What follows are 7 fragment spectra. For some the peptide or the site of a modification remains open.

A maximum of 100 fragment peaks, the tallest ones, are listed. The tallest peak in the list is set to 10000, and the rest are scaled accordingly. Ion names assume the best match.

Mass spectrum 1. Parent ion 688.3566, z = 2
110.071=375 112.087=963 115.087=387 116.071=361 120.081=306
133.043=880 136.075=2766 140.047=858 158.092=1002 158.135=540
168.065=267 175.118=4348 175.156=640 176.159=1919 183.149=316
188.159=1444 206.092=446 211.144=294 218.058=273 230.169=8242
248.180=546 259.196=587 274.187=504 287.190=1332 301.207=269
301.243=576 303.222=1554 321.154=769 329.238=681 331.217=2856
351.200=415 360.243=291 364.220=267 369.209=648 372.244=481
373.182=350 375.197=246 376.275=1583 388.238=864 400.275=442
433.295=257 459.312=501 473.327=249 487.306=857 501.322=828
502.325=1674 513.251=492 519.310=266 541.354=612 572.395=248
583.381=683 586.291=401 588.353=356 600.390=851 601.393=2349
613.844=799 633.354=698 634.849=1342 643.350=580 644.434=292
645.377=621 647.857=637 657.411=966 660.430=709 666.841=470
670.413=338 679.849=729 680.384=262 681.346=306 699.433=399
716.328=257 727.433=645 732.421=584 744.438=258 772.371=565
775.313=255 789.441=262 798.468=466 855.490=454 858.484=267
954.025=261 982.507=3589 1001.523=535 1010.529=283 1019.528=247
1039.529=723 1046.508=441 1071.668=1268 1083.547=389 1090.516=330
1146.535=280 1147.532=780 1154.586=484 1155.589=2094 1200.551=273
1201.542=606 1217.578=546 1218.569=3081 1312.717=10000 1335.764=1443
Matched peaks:
y1: 175.118
y6: 775.313
b1: 287.190
b2: 388.238
b3: 487.306
b4: 600.390
b5: 657.411
y1-NH3: 158.092
y2-NH3: 321.154
a1: 259.196
a2: 360.243
a3: 459.312
a4: 572.395
Imm-R-NH3: 112.087
Imm-C(cam): 133.043
Imm-Y: 136.075
whole tag: 230.169
b4 13C: 601.393
Proposed sequence: (tmt)-GTVLGYGC(cam)YR at M+1 (confidence 99%)
Theoretical neutral mass: 1373.6965 Da | From protein: Gasdermin pore forming domain-containing protein (NEMVEDRAFT_v1g248453, A7T146) | Organism: Nematostella vectensis | Stretches of unproven order: Y6-Y9

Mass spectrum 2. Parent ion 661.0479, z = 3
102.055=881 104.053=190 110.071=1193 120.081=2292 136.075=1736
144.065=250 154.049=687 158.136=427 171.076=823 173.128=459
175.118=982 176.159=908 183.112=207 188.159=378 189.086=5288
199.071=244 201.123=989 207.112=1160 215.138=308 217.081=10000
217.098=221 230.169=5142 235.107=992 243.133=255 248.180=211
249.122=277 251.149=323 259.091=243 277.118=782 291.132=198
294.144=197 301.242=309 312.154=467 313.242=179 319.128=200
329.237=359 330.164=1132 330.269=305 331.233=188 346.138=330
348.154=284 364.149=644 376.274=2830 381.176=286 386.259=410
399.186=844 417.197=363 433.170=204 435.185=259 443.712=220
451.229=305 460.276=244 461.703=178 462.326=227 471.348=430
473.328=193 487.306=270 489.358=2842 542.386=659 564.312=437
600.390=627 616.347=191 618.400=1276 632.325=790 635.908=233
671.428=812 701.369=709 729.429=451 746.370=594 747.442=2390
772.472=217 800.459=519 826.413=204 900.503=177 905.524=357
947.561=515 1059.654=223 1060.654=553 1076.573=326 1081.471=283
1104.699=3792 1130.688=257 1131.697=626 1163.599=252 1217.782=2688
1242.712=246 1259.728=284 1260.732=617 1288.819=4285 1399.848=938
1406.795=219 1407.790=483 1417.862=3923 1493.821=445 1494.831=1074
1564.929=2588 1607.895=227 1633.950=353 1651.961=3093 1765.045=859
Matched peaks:
y1: 376.274
y2: 489.358
y3: 618.400
y4: 747.442
y5: 1104.699
y6: 1217.782
y7: 1288.819
y8: 1417.862
y9: 1564.929
y10: 1651.961
y11: 1765.045
b2: 217.081
b3: 330.164
b4: 417.197
y2-H2O: 471.348
y3-H2O: 600.390
y4-H2O: 729.429
y7-H2O(2+): 635.908
y8-H2O: 1399.848
y10-H2O: 1633.950
b2-H2O: 199.071
b3-H2O: 312.154
b4-H2O: 399.186
a2: 189.086
internal LS-CO: 173.128
internal LS-H2O: 183.112
internal LS: 201.123
internal SF-CO: 207.112
internal EL-CO: 215.138
internal SF-H2O: 217.098
internal SF: 235.107
internal EL: 243.133
internal FE-CO: 249.122
internal EE: 259.091
internal FE: 277.118
internal SFE-H2O: 346.138
internal FEA: 348.154
internal SFE: 364.149
internal SFEA: 435.185
internal K(tmt)E: 487.306
internal ALK(tmt): 542.386
internal K(tmt)EE: 616.347
internal EALK(tmt): 671.428
Imm-E: 102.055
Imm-F: 120.081
whole tag: 230.169
Proposed sequence: SELSFEALK(tmt)EELK(tmt) (confidence 99%)
Theoretical neutral mass: 1980.1185 Da | From protein: ADF-H domain-containing protein (NEMVEDRAFT_v1g236923, A7S4X7) | Organism: Nematostella vectensis | Stretches of unproven order: S1-E2

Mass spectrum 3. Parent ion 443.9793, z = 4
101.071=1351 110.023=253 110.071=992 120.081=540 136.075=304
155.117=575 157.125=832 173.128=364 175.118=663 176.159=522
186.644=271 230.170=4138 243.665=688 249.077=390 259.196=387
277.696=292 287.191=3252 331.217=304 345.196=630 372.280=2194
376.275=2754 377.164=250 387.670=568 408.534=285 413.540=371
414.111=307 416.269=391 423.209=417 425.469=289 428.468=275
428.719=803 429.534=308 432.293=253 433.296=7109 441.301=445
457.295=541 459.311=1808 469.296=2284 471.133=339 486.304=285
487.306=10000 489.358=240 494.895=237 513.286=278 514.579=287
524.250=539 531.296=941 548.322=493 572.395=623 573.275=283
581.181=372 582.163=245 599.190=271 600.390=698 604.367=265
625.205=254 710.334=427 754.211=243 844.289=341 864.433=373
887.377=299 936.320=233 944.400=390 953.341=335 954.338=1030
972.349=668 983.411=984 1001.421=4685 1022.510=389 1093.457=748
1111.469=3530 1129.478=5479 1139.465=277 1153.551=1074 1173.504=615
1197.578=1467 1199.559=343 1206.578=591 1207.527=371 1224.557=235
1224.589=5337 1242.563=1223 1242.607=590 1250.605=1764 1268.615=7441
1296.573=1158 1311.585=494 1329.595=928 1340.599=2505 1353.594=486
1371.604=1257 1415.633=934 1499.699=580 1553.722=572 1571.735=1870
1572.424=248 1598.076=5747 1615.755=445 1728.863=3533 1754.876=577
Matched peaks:
y1: 376.275
y2: 433.296
y5(2+): 387.670
y6: 887.377
y9: 1173.504
b1: 287.191
b3: 487.306
b4: 600.390
b11: 1340.599
y2-NH3: 416.269
b3-H2O: 469.296
a1: 259.196
a2: 372.280
a3: 459.311
a4: 572.395
Imm-Q: 101.071
whole tag: 230.170
Proposed sequence: (tmt)-GLSIQGTP(ox)GMDGK(tmt) with a calcium ion in place of two protons (+37.947 Da); the site is not settled (confidence 85%); alternatively other (confidence 15%)
From protein: Collagen IV NC1 domain-containing protein (V9GW22) | Organism: Nematostella vectensis

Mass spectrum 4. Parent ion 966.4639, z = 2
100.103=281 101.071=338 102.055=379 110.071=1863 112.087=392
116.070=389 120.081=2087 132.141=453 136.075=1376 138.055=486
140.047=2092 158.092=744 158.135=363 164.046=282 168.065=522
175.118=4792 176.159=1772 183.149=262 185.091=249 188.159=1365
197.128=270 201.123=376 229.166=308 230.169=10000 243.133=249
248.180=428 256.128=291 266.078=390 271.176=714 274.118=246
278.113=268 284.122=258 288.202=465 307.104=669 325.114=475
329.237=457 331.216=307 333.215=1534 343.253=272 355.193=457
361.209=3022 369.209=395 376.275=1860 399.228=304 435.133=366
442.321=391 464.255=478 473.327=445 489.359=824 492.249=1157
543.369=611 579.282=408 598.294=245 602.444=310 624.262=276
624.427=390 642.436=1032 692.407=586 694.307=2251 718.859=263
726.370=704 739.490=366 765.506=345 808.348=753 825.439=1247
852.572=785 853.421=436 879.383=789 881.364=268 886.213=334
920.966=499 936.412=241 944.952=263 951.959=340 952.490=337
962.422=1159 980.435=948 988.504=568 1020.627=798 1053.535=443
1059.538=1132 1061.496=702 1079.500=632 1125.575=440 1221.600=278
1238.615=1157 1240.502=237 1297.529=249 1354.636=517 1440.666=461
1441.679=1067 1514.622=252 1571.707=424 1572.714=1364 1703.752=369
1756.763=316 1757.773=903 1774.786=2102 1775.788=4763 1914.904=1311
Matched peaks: -
Proposed sequence: no peptide assigned

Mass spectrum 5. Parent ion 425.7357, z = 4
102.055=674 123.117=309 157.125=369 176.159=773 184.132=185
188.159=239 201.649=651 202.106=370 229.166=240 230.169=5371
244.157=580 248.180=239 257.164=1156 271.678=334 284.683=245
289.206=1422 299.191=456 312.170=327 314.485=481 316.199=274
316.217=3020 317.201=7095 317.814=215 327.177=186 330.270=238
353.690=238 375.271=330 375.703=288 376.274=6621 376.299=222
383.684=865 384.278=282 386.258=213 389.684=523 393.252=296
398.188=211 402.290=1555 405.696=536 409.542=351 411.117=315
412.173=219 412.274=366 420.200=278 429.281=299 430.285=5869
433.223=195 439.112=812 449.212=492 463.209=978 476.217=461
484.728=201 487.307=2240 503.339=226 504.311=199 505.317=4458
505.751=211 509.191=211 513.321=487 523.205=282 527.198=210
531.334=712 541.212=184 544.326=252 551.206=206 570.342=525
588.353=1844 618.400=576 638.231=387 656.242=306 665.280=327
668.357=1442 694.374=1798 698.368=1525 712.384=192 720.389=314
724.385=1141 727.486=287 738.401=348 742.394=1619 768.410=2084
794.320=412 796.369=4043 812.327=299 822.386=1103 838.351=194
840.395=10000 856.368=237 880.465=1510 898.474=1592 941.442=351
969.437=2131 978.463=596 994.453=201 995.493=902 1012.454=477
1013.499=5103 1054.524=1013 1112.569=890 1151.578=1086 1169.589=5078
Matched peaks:
y1: 376.274
y2: 505.317
y3: 618.400
y6: 1013.499
y7: 1112.569
y8: 1169.589
b1: 317.201
b2: 430.285
b3: 531.334
b4: 588.353
b6: 840.395
b7: 969.437
y2-H2O: 487.307
y2-H2O(2+): 244.157
y6-H2O: 995.493
y8-H2O: 1151.578
b2-H2O: 412.274
b3-H2O: 513.321
b4-H2O: 570.342
b6-H2O: 822.386
a1: 289.206
a2: 402.290
a3: 503.339
a7: 941.442
internal TGVD(ca): 411.117
internal GVD(ca)E: 439.112
internal D(ca)EIL: 509.191
Imm-E: 102.055
whole tag: 230.169
Proposed sequence: (tmt)-SLTGVDEILEK(tmt), carrying a calcium ion in place of two protons (+37.947 Da) at an undetermined site (confidence 90%)
From protein: Laminin subunit beta-1 (NEMVEDRAFT_v1g187372, A7S9X8) | Organism: Nematostella vectensis

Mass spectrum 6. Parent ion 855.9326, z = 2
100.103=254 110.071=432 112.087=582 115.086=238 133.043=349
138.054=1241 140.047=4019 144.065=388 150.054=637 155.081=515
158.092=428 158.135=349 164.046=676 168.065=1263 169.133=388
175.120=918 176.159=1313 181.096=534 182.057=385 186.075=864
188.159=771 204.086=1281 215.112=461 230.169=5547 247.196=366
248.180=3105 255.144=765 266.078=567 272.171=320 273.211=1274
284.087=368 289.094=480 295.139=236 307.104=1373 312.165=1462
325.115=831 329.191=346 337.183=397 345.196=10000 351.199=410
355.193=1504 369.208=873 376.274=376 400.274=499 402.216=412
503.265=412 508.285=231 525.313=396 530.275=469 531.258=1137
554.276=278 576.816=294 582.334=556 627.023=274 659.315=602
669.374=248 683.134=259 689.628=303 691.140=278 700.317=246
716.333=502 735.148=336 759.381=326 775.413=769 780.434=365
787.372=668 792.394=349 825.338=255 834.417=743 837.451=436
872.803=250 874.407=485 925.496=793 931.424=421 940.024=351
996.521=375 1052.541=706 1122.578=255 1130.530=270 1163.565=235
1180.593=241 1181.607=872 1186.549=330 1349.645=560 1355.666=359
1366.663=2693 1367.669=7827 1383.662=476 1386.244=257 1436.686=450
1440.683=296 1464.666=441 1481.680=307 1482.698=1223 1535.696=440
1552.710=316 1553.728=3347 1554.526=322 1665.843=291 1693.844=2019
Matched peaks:
y1: 175.120
y2: 272.171
y3: 329.191
y5: 525.313
y6: 582.334
y8: 780.434
y9: 837.451
y12: 1052.541
y13: 1180.593
y15: 1366.663
b1: 345.196
b2: 402.216
b3: 531.258
b4: 659.315
b5: 716.333
b6: 787.372
b7: 874.407
b8: 931.424
b11: 1186.549
y1-NH3: 158.092
y2-NH3: 255.144
y3-NH3: 312.165
y5-NH3: 508.285
y13-NH3: 1163.565
y15-NH3: 1349.645
a3: 503.265
a6: 759.381
internal PVGP: 351.199
internal TGPV: 355.193
Imm-R-NH3: 112.087
whole tag: 230.169
Proposed sequence: (tmt)-N(deam)GEQGASGPTGPVGPR (confidence 99%)
Theoretical neutral mass: 1709.8536 Da | From protein: Uncharacterized protein (NEMVEDRAFT_v1g204742, A7S046) | Organism: Nematostella vectensis | Stretches of unproven order: P9-T10, P12-V13

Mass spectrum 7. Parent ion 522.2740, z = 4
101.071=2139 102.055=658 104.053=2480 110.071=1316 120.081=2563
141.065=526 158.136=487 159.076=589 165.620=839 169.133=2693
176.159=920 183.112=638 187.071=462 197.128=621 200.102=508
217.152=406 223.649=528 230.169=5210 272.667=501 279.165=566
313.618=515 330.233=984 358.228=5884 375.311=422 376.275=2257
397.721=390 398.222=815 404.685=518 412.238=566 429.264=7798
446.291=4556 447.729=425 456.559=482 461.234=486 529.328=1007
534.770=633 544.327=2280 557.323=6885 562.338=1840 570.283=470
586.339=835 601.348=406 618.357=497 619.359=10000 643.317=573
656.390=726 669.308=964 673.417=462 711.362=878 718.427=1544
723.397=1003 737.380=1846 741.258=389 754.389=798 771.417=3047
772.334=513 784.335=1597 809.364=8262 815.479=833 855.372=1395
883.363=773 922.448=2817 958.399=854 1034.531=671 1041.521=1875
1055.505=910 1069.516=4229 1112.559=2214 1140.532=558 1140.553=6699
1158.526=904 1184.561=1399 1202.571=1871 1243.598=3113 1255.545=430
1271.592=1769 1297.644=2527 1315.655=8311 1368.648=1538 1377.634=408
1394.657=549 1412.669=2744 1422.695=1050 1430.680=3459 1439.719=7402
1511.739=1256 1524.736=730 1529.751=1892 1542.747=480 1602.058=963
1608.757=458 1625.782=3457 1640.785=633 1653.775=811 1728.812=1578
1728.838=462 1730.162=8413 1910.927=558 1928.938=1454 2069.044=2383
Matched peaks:
y1: 376.275
y2(2+): 217.152
y3: 562.338
y4: 619.359
y5: 718.427
y6: 815.479
y11: 1430.680
y12: 1529.751
y14: 1728.838
b1: 358.228
b2: 429.264
b3: 557.323
b4: 656.390
b5: 809.364
b6: 922.448
b7: 1069.516
b8: 1140.553
b9: 1271.592
b10: 1368.648
b12: 1524.736
b13: 1653.775
y3-H2O: 544.327
y3-H2O(2+): 272.667
y4-H2O: 601.348
y11-H2O: 1412.669
y12-H2O: 1511.739
y13-NH3: 1640.785
b2-NH3: 412.238
a1: 330.233
a3: 529.328
a7: 1041.521
a8: 1112.559
a9: 1243.598
a13: 1625.782
internal GE-CO: 159.076
internal PV-CO: 169.133
internal GE: 187.071
internal PV: 197.128
internal AQ: 200.102
Imm-Q: 101.071
Imm-E: 102.055
Imm-M: 104.053
Imm-F: 120.081
whole tag: 230.169
Proposed sequence: (tmt)-QAQVDIFAMPVGEGK(tmt), carrying a calcium ion in place of two protons (+37.947 Da) at an undetermined site (confidence 90%)
From protein: Uncharacterized protein (NEMVEDRAFT_v1g207976, A7S7G8) | Organism: Nematostella vectensis

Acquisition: The origin of the sample is Nematostella vectensis. Protease for the digest: trypsin. For these measurements the instrument was Q Exactive.